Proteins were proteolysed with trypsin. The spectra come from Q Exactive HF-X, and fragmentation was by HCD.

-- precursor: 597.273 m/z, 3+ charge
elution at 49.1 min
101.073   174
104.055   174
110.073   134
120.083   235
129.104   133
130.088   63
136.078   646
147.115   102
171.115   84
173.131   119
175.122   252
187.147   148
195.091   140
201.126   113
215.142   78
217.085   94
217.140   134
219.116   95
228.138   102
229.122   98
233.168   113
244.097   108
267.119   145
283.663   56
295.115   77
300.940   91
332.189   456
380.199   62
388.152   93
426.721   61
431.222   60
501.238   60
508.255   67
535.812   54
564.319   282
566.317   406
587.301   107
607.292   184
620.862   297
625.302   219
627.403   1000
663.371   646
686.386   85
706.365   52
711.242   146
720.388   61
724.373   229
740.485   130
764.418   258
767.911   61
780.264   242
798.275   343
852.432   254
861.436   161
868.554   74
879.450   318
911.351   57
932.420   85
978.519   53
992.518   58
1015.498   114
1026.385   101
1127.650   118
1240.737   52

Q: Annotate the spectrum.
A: y1 (175.122), y4 (566.317), y4++ (283.663), y5 (663.371), y5++ (332.189), y6 (764.418), y7 (879.450), b2 (195.091), b7 (711.242), b8 (798.275), b10 (1026.385), y7-H2O (861.436), y7-H2O++ (431.222), b8-H2O (780.264), imm H (110.073), imm F (120.083)

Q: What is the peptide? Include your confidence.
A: GHGNDDDSLDTPPFFR
ID confidence: 0.99

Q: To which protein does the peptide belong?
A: Cell division protein FtsZ (ftsZ, A0AAW8R9A9, Carnobacterium divergens), residues 404 to 419.

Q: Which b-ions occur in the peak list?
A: b2, b7, b8 and b10.

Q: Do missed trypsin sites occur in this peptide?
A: Zero missed sites.